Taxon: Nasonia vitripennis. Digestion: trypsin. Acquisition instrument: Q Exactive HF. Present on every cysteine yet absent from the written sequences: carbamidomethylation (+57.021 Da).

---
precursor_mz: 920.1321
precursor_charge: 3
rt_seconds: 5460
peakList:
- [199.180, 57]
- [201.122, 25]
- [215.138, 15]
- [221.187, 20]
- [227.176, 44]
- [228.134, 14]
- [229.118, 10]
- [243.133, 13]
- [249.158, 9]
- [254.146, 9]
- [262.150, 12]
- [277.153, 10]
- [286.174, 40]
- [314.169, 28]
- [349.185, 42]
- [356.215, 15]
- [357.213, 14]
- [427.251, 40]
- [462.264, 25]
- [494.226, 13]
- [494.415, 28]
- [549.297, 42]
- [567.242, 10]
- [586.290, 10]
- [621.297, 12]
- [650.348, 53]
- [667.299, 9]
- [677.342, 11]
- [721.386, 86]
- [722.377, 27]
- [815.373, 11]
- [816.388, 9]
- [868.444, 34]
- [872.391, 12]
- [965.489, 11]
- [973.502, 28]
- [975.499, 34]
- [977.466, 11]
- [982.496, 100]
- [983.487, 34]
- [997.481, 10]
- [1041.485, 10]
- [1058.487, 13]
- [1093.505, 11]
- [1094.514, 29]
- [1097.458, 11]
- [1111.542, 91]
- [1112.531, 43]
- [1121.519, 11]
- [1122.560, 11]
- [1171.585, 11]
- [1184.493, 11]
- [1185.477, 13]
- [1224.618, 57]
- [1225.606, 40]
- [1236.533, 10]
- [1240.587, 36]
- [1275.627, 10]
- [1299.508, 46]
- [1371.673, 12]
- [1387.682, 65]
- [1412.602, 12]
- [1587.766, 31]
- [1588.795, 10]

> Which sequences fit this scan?
SVVAGGGCVEAALSIYLENFATSLSSR
Probability correct: 0.99

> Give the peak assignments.
982.496 = y9; 1111.542 = y10; 721.386 = y7; 1387.682 = y12; 1224.618 = y11; 650.348 = y6; 349.185 = y3; 549.297 = y5; 286.174 = b3; 1240.587 = b14-H2O; 868.444 = y8; 1094.514 = y10-NH3; 201.122 = internal LS; 462.264 = y4; 215.138 = internal LE-CO; 357.213 = b4; 228.134 = internal VAG; 1058.487 = b12; 243.133 = internal LE; 1371.673 = b15; 262.150 = y2; 1171.585 = b13; 229.118 = internal VE; 277.153 = internal IY; 249.158 = internal IY-CO